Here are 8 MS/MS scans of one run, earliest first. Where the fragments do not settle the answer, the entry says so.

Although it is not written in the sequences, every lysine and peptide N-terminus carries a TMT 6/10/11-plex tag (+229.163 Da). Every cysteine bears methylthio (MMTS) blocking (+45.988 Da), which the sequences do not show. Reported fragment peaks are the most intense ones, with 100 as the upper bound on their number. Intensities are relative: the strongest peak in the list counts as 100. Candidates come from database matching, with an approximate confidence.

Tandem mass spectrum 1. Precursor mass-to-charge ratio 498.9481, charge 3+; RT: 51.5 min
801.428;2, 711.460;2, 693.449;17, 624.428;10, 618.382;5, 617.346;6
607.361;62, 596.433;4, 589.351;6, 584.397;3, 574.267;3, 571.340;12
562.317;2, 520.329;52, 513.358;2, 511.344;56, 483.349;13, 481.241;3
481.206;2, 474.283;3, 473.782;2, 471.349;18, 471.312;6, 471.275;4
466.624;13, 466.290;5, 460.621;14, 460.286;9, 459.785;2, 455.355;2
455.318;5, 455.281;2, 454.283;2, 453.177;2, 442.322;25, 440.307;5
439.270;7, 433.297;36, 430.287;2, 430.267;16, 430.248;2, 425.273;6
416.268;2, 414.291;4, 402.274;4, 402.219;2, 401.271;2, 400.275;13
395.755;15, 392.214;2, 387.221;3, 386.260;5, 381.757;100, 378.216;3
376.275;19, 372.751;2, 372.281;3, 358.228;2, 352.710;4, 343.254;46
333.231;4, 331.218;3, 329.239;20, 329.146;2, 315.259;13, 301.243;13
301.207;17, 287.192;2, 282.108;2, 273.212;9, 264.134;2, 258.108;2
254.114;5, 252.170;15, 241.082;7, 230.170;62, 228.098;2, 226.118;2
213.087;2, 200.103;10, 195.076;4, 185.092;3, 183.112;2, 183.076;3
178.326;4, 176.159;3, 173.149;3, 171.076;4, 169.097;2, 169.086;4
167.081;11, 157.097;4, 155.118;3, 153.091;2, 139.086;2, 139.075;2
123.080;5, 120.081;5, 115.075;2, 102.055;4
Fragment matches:
376.275 → y1
433.297 → y2
520.329 → y3
607.361 → y4
352.710 → y5^2
343.254 → b1
440.307 → b2
511.344 → b3
624.428 → b4
416.268 → y2-NH3
589.351 → y4-H2O
387.221 → y6-H3PO4^2
693.449 → b5-H3PO4
315.259 → a1
483.349 → a3
596.433 → a4
466.290 → parent-H3PO4^3
329.146 → int(PSSG)
230.170 → cleaved tag
Plausible peptides:
- IPALS[Phospho]PSSGK	99%
Mass error: -2.4 ppm; Matched intensity: 44%; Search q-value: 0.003

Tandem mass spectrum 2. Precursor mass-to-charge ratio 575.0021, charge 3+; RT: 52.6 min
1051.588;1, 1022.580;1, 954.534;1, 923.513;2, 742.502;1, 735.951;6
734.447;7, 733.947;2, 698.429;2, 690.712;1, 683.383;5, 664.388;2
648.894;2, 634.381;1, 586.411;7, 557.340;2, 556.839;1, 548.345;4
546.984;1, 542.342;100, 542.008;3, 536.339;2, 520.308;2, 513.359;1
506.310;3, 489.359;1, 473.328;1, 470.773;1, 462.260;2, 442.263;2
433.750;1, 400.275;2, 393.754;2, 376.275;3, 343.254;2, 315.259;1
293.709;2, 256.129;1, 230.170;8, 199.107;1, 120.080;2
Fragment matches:
376.275 → y1
489.359 → y2
586.411 → y3
293.709 → y3^2
742.502 → y5
648.894 → y10-H3PO4^2
442.263 → b6-H3PO4^2
470.773 → b7-H3PO4^2
520.308 → b8-H3PO4^2
542.342 → parent-H3PO4^3
230.170 → cleaved tag
Plausible peptides:
- VTLS[Phospho]RDGVPLK	70%
- VT[Phospho]LSRDGVPLK	30%
Same sequence; the site is what is uncertain.
Source protein: Titin (Ttn, A2ASS6); Taxon: Mus musculus

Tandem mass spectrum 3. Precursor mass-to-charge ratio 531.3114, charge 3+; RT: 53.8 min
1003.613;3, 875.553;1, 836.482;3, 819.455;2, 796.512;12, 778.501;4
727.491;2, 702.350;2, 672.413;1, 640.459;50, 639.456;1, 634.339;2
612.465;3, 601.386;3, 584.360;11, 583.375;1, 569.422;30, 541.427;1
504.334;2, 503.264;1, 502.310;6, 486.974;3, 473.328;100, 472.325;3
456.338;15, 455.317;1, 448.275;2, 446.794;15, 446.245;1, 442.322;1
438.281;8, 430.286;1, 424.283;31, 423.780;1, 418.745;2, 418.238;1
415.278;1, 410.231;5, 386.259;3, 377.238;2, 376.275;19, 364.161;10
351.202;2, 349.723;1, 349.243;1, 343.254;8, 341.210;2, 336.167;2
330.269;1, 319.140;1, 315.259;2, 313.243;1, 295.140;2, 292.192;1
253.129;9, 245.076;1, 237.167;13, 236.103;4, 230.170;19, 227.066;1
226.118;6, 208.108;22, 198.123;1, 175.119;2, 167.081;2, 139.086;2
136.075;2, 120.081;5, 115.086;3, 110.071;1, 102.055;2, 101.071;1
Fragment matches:
376.275 → y1
473.328 → y2
237.167 → y2^2
601.386 → y3
349.723 → y4^2
343.254 → b1
456.338 → b2
569.422 → b3
640.459 → b4
727.491 → b5
455.317 → y2-H2O
583.375 → y3-H2O
584.360 → y3-NH3
341.210 → y4-NH3^2
796.512 → b6-H3PO4
315.259 → a1
541.427 → a3
612.465 → a4
198.123 → int(PQ-CO)
226.118 → int(PQ)
101.071 → imm(Q)
230.170 → cleaved tag
Plausible peptides:
- LILASS[Phospho]PQPK	98%
Mass error: -1.8 ppm; Matched intensity: 61%; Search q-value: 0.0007; Source protein: Protein FAM193A (Fam193a, Q8CGI1); Taxon: Mus musculus

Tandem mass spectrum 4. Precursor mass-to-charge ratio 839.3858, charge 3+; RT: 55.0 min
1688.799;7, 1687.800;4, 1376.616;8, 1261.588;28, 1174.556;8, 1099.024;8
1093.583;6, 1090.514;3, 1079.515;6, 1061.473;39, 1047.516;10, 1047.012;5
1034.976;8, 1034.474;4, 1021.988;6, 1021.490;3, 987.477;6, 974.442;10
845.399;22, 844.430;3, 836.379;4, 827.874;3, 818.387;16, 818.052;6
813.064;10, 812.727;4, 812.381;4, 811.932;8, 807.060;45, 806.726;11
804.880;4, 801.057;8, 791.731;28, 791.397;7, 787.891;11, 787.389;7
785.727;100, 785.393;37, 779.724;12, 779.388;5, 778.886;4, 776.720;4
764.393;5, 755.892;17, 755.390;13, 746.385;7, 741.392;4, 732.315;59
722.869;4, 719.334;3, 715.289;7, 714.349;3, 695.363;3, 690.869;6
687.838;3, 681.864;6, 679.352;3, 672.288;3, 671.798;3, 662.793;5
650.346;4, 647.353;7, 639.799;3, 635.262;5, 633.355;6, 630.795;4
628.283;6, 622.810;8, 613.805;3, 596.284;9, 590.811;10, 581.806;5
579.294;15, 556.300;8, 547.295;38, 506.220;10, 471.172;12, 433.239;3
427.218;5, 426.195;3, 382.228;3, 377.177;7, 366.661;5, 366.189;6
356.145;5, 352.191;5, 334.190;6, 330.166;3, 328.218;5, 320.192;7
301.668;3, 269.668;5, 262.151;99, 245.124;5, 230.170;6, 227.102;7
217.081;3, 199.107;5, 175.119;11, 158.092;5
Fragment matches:
175.119 → y1
262.151 → y2
377.177 → y3
506.220 → y4
635.262 → y5
732.315 → y6
366.661 → y6^2
845.399 → y7
974.442 → y8
1061.473 → y9
1174.556 → y10
1261.588 → y11
1376.616 → y12
1687.800 → y15
628.283 → b8^2
671.798 → b9^2
836.379 → b12^2
158.092 → y1-NH3
245.124 → y2-NH3
715.289 → y6-NH3
301.668 → b3-H3PO4^2
366.189 → b4-H3PO4^2
579.294 → b8-H3PO4^2
622.810 → b9-H3PO4^2
662.793 → b9-H2O^2
679.352 → b10-H3PO4^2
719.334 → b10-H2O^2
722.869 → b11-H3PO4^2
787.389 → b12-H3PO4^2
806.726 → parent-H3PO4^3
818.052 → parent-CH4SO^3
330.166 → int(TLD)
356.145 → int(PEE)
427.218 → int(PTLD)
471.172 → int(PEED)
230.170 → cleaved tag
787.891 → b12-H3PO4^2 iso1
818.387 → parent-CH4SO^3 iso1
1688.799 → y15 iso1
Plausible peptides:
- M[Oxidation]S[Phospho]REPTLDSISELPEEDSR	99%
Mass error: +0.1 ppm; Matched intensity: 46%; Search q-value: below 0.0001; Source protein: Obscurin (Obscn, A2AAJ9); Taxon: Mus musculus

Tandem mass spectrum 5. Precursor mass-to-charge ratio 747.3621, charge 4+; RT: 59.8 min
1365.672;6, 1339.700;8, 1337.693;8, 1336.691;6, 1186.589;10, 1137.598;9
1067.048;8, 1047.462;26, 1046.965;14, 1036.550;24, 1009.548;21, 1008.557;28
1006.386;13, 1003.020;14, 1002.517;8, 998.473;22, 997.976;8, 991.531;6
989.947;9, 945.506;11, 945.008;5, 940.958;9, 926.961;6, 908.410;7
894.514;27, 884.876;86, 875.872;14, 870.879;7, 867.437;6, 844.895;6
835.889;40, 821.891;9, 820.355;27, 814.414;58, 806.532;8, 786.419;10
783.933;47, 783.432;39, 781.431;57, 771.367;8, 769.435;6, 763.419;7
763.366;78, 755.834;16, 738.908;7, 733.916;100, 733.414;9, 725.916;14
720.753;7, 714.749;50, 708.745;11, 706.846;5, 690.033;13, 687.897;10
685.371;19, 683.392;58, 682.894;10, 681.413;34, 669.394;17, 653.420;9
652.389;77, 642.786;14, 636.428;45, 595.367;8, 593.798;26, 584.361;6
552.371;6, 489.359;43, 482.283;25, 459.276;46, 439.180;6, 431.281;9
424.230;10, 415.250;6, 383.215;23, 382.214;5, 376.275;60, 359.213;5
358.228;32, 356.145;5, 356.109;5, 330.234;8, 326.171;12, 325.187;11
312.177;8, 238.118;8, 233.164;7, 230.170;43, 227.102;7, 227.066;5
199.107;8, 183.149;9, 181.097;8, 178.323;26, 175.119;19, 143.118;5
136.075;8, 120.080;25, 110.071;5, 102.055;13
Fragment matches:
175.119 → y1
312.177 → y2
383.215 → y3
482.283 → y4
595.367 → y5
652.389 → y6
781.431 → y7
894.514 → y8
1008.557 → y9
359.213 → b1
763.366 → b5
642.786 → b9^2
755.834 → b11^2
820.355 → b12^2
884.876 → b13^2
989.947 → b15^2
1046.965 → b16^2
763.419 → y7-H2O
382.214 → y7-H2O^2
991.531 → y9-NH3
1186.589 → b9-H3PO4
593.798 → b9-H3PO4^2
706.846 → b11-H3PO4^2
771.367 → b12-H3PO4^2
835.889 → b13-H3PO4^2
875.872 → b13-H2O^2
940.958 → b15-H3PO4^2
997.976 → b16-H3PO4^2
325.187 → int(PLN)
356.145 → int(PEE)
102.055 → imm(E)
110.071 → imm(H)
230.170 → cleaved tag
1047.462 → b16^2 iso1
Plausible peptides:
- ETTSDPSRT[Phospho]PEEEPLNLEGLVAHR	55%
- ETTSDPS[Phospho]RTPEEEPLNLEGLVAHR	25%
- ET[Phospho]TSDPSRTPEEEPLNLEGLVAHR	10%
Same sequence; the site is what is uncertain.
Source protein: Tensin-1 (Tns1, E9Q0S6); Taxon: Mus musculus

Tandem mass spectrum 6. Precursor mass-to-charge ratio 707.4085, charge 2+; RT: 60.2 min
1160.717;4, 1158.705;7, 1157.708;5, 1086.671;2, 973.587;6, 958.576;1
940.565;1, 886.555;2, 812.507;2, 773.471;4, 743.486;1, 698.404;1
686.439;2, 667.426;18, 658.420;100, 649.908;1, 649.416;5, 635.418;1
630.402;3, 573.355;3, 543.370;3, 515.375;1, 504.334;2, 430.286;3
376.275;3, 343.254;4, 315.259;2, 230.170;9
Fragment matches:
376.275 → y1
504.334 → y2
343.254 → b1
430.286 → b2
543.370 → b3
630.402 → b4
743.486 → b5
573.355 → y3-H3PO4
686.439 → y4-H3PO4
773.471 → y5-H3PO4
886.555 → y6-H3PO4
973.587 → y7-H3PO4
812.507 → b6-H3PO4
940.565 → b7-H3PO4
315.259 → a1
515.375 → a3
658.420 → parent-H3PO4^2
698.404 → parent-H2O^2
230.170 → cleaved tag
Plausible peptides:
- LSLSLS[Phospho]QK	99%
Mass error: -1.5 ppm; Matched intensity: 77%; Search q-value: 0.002; Source protein: Striated muscle-specific serine/threonine-protein kinase (Speg, Q62407); Taxon: Mus musculus

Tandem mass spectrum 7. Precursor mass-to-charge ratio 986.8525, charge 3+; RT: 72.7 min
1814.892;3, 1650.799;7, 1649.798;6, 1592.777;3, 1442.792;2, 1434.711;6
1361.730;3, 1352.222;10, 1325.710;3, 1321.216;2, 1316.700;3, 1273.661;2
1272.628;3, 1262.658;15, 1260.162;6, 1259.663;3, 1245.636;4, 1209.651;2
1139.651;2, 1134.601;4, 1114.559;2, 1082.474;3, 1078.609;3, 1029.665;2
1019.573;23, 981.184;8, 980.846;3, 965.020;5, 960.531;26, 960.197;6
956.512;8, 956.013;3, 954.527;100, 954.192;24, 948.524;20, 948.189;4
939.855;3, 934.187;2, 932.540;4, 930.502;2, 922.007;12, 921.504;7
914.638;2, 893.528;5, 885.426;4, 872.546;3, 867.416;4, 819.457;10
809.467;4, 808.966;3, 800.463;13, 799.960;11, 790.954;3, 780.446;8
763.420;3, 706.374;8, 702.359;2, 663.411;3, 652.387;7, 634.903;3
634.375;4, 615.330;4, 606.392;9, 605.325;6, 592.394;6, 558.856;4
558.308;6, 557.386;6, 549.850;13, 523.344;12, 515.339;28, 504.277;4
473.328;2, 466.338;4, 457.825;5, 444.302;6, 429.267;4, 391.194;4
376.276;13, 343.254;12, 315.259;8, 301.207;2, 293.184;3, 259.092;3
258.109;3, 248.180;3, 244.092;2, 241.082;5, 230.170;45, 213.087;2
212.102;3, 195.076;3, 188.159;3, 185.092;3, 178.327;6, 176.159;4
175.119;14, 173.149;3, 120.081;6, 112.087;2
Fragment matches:
175.119 → y1
391.194 → y3
504.277 → y4
605.325 → y5
706.374 → y6
819.457 → y7
932.540 → y8
1019.573 → y9
1134.601 → y10
1262.658 → y11
1434.711 → y13
1592.777 → y15
1649.798 → y16
343.254 → b1
444.302 → b2
557.386 → b3
914.638 → b4
457.825 → b4^2
1029.665 → b5
515.339 → b5^2
1245.636 → y11-NH3
1259.663 → y22-H3PO4^2
549.850 → b6-H3PO4^2
606.392 → b7-H3PO4^2
634.903 → b8-H3PO4^2
663.411 → b9-H3PO4^2
799.960 → b12-H3PO4^2
921.504 → b14-H3PO4^2
965.020 → b15-H3PO4^2
315.259 → a1
954.192 → parent-H3PO4^3
980.846 → parent-H2O^3
981.184 → parent-NH3^3
429.267 → int(LLTT)
112.087 → imm(R-NH3)
230.170 → cleaved tag
800.463 → b12-H3PO4^2 iso1
922.007 → b14-H3PO4^2 iso1
1260.162 → y22-H3PO4^2 iso1
1650.799 → y16 iso1
Plausible peptides:
- LTLKDS[Phospho]IGGTGDQDSLLTTLSER	99%
Mass error: -0.2 ppm; Matched intensity: 49%; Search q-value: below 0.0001; Source protein: Unconventional myosin-XVIIIa (Myo18a, A0A4Y5WWJ7); Taxon: Mus musculus

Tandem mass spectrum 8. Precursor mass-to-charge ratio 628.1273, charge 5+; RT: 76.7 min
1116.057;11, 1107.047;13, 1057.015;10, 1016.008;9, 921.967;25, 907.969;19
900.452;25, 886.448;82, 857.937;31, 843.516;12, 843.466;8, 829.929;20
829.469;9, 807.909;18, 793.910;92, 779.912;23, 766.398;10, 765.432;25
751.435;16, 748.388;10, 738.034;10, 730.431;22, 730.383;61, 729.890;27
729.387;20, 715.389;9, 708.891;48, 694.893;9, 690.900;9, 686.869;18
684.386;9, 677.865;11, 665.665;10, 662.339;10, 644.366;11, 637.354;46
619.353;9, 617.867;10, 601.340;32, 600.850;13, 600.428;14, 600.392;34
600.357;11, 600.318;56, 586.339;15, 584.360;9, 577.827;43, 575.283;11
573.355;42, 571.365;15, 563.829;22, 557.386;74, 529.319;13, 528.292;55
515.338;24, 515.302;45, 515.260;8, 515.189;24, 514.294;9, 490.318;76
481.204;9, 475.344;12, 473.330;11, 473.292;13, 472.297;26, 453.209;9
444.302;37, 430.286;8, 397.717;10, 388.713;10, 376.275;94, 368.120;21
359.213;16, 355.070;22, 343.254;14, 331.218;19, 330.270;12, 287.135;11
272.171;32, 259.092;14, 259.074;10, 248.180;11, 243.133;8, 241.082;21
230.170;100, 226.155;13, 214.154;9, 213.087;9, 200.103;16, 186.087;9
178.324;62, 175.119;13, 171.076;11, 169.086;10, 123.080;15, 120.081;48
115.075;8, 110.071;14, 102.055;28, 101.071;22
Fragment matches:
376.275 → y1
490.318 → y2
637.354 → y3
766.398 → y4
359.213 → b1
472.297 → b2
601.340 → b3
730.383 → b4
843.466 → b5
729.387 → b10^2
793.910 → b11^2
857.937 → b13^2
886.448 → b14^2
921.967 → b15^2
1016.008 → b17^2
473.292 → y2-NH3
573.355 → y3-CH4SO
748.388 → y4-H2O
331.218 → a1
444.302 → a2
186.087 → int(AGG)
287.135 → int(GGAT)
101.071 → imm(Q)
102.055 → imm(E)
230.170 → cleaved tag
729.890 → b10^2 iso1
Plausible peptides:
- ELEEISERLEEAGGATSVQIEM[Oxidation]NK	99%
Mass error: -0.3 ppm; Matched intensity: 41%; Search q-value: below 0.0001

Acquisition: This sample is of Mus musculus origin. Sample conditions: strain: C57BL/6J; material: quadriceps muscle; extract: TiO2 phosphopeptide enrichment (acetyl-lysine flow-through); sex: female; mixed groups: young, aged, aged + Corylin, pooled reference. Proteins were subjected to digestion with trypsin. The experiment used Orbitrap Fusion Lumos as its mass spectrometer.